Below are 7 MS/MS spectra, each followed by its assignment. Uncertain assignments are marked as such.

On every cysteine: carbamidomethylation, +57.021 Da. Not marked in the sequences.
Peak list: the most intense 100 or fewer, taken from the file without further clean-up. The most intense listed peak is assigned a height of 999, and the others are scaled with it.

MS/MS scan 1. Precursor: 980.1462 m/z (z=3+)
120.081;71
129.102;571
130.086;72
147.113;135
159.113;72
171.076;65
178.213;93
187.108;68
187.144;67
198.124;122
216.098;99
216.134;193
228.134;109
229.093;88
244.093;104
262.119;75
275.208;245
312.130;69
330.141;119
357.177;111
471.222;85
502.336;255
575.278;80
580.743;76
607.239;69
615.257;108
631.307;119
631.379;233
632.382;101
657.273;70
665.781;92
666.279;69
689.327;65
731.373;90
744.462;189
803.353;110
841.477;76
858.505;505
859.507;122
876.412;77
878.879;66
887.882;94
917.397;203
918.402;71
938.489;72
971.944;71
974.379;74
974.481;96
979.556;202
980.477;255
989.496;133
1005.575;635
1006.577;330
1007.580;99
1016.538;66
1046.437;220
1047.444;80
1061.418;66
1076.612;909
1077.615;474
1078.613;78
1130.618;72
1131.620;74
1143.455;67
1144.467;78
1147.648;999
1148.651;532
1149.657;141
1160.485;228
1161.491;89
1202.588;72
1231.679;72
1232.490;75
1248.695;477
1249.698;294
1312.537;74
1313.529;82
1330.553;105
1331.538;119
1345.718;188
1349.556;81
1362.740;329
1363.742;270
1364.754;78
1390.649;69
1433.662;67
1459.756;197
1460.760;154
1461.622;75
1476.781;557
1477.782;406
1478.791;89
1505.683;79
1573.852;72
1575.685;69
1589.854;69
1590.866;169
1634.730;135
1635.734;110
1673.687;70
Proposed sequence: not identified
Measured neutral mass: 2937.417 Da

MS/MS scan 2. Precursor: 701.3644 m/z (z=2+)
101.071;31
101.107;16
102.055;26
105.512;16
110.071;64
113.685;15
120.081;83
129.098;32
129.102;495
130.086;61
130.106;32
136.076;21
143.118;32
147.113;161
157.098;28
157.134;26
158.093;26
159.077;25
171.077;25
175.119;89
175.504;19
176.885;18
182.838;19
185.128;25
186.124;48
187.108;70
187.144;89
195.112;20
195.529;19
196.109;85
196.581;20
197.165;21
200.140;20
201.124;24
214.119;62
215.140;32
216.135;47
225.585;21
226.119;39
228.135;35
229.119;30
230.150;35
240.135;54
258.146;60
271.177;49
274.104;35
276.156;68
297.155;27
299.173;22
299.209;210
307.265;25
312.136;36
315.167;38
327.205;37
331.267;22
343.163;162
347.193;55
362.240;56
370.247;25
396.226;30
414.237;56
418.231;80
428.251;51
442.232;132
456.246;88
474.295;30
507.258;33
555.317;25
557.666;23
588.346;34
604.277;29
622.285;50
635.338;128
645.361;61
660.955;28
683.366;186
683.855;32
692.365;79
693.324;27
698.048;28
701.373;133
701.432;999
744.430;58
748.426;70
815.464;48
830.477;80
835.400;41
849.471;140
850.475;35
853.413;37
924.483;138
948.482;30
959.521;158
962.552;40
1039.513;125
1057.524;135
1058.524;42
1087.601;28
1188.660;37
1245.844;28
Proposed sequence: none found
Measured neutral mass: 1400.714 Da

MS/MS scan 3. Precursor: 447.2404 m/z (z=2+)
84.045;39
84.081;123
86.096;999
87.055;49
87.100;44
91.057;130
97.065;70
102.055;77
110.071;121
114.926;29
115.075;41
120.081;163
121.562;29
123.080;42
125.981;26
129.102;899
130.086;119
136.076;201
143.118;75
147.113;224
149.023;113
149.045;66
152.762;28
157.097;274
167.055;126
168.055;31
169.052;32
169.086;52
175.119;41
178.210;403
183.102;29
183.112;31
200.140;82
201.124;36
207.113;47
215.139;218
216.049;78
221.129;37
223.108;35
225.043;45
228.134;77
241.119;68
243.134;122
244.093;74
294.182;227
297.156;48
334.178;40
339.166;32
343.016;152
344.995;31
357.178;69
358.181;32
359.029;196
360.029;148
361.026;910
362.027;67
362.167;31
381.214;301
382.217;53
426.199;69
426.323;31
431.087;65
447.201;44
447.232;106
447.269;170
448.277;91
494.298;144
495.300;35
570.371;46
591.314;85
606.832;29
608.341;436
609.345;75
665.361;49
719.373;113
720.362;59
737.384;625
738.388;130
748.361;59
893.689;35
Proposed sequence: [Acetyl]-IENLSFK at M+1
Confidence: 90%
Measured neutral mass: 892.466 Da (M+1 peak)
Fragment annotation:
| m/z | ion |
|---|---|
| 84.045 | imm E-H2O |
| 84.081 | imm K-NH3 |
| 86.096 | imm L/I |
| 87.055 | imm N |
| 87.100 | imm L/I isotope |
| 102.055 | imm E |
| 120.081 | imm F |
| 129.102 | y1-H2O |
| 130.086 | y1-NH3 |
| 147.113 | y1 |
| 294.182 | y2 |
| 339.166 | int ENL-H2O |
| 357.178 | int ENL |
| 358.181 | int ENL isotope |
| 381.214 | y3 |
| 382.217 | y3 isotope |
| 494.298 | y4 |
| 495.300 | y4 isotope |
| 591.314 | y5-NH3 |
| 608.341 | y5 |
| 609.345 | y5 isotope |
| 719.373 | y6-H2O |
| 720.362 | y6-NH3 |
| 737.384 | y6 |
| 738.388 | y6 isotope |

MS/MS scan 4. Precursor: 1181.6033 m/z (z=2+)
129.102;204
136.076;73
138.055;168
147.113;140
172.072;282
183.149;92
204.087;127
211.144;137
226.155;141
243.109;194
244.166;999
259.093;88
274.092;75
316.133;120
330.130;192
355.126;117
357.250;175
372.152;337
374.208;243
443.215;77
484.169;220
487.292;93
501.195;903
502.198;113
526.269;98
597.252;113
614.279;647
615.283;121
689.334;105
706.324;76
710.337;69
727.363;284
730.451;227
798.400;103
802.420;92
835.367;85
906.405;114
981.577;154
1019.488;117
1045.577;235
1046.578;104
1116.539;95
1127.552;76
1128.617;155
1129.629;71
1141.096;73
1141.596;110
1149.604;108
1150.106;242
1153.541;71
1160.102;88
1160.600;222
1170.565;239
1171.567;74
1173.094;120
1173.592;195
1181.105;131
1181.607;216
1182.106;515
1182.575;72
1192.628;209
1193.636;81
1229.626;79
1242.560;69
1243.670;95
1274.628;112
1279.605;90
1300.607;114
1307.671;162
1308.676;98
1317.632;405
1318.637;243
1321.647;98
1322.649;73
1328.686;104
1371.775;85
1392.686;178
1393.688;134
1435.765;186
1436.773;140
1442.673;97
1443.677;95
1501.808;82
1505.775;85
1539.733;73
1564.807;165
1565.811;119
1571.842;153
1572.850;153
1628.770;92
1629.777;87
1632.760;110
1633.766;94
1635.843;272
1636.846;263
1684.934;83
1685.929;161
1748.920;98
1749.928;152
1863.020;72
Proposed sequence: [Acetyl]-Q[Deamidated]AEEIIAEKDFPM[Oxidation]APLYIPK
Confidence: 90%
Measured neutral mass: 2361.192 Da
Fragment annotation:
| m/z | ion |
|---|---|
| 129.102 | y1-H2O |
| 136.076 | imm Y |
| 147.113 | y1 |
| 183.149 | int PL-CO |
| 211.144 | int PL |
| 226.155 | y2-H2O |
| 244.166 | y2 |
| 259.093 | int EE |
| 316.133 | int PM[Oxidation]A |
| 330.130 | int AEE |
| 355.126 | b3-NH3 |
| 357.250 | y3 |
| 372.152 | b3 |
| 374.208 | int PLY |
| 443.215 | int AEEI |
| 484.169 | b4-NH3 |
| 487.292 | int PLYI |
| 501.195 | b4 |
| 502.198 | b4 isotope |
| 526.269 | int PM[Oxidation]APL |
| 597.252 | b5-NH3 |
| 614.279 | b5 |
| 615.283 | b5 isotope |
| 689.334 | int PM[Oxidation]APLY |
| 710.337 | b6-NH3 |
| 727.363 | b6 |
| 730.451 | y6 |
| 798.400 | b7 |
| 981.577 | y9-CH4SO |
| 1045.577 | y9 |
| 1046.578 | y9 isotope |
| 1149.604 | precursor-CH4SO^2+ |
| 1150.106 | precursor-CH4SO^2+ isotope |
| 1153.541 | b10-NH3 |
| 1170.565 | b10 |
| 1171.567 | b10 isotope |
| 1173.094 | precursor-NH3^2+ |
| 1173.592 | precursor-NH3^2+ isotope |
| 1181.607 | precursor^2+ |
| 1182.106 | precursor^2+ isotope |
| 1192.628 | y10 |
| 1193.636 | y10 isotope |
| 1243.670 | y11-CH4SO |
| 1300.607 | b11-NH3 |
| 1307.671 | y11 |
| 1308.676 | y11 isotope |
| 1317.632 | b11 |
| 1318.637 | b11 isotope |
| 1371.775 | y12-CH4SO |
| 1435.765 | y12 |
| 1436.773 | y12 isotope |
| 1564.807 | y13 |
| 1565.811 | y13 isotope |
| 1571.842 | y14-CH4SO |
| 1572.850 | y14-CH4SO isotope |
| 1632.760 | b14 |
| 1633.766 | b14 isotope |
| 1635.843 | y14 |
| 1636.846 | y14 isotope |
| 1684.934 | y15-CH4SO |
| 1685.929 | y15-CH4SO isotope |
| 1748.920 | y15 |
| 1749.928 | y15 isotope |

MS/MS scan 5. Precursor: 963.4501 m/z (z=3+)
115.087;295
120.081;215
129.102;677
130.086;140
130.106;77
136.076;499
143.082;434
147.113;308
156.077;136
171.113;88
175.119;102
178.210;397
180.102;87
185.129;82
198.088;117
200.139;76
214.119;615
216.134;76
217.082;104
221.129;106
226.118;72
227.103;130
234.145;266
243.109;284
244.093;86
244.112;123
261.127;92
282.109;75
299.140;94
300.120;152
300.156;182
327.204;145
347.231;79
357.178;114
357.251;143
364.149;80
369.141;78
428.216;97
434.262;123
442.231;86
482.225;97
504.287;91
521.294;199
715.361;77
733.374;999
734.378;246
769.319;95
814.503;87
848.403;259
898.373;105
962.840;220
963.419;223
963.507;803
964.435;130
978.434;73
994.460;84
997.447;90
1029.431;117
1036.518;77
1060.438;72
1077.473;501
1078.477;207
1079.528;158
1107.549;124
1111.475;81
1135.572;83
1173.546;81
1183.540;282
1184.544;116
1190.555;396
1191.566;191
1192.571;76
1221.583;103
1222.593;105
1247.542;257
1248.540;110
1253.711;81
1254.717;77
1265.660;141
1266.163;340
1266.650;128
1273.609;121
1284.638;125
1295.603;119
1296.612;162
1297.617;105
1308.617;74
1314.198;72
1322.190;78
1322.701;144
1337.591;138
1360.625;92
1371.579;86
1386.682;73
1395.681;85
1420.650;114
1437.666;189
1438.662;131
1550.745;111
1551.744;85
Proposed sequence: no peptide assigned
Measured neutral mass: 2887.328 Da

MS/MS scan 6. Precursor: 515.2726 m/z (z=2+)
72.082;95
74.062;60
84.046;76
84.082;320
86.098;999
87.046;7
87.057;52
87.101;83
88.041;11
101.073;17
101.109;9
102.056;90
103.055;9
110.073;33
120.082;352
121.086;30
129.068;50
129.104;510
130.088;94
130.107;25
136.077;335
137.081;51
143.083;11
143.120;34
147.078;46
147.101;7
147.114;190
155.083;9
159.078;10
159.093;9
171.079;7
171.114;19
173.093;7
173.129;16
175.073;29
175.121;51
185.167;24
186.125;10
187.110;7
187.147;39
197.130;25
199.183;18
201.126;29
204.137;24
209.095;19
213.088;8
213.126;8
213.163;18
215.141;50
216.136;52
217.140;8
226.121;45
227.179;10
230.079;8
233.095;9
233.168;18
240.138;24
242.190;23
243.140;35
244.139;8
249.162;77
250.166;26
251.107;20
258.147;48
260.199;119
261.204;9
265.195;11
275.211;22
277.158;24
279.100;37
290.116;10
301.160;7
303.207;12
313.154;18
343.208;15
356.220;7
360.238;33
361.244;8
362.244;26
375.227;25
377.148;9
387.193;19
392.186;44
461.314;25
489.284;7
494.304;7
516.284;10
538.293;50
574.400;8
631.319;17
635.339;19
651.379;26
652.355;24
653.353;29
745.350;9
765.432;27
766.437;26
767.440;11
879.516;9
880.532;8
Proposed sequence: no peptide assigned
Measured neutral mass: 1028.531 Da

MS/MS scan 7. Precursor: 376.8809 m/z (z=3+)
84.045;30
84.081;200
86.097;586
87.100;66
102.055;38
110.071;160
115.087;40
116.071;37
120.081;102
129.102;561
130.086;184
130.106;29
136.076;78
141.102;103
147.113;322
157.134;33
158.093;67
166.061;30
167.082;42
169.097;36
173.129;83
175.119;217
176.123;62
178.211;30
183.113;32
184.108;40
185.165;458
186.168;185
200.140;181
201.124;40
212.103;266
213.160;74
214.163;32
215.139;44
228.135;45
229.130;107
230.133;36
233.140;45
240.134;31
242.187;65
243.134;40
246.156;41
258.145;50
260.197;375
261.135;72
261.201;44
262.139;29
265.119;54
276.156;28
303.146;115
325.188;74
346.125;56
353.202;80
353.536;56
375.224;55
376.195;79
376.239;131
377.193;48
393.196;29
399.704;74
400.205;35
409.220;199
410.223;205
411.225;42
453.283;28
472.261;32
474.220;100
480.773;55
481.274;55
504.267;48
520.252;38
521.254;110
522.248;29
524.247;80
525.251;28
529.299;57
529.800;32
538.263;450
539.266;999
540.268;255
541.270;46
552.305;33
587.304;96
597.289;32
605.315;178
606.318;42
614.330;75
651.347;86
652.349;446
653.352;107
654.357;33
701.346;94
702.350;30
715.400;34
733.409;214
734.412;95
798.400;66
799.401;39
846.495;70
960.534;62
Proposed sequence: no peptide assigned
Measured neutral mass: 1127.621 Da

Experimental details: Sampled organism(s): Borreliella burgdorferi.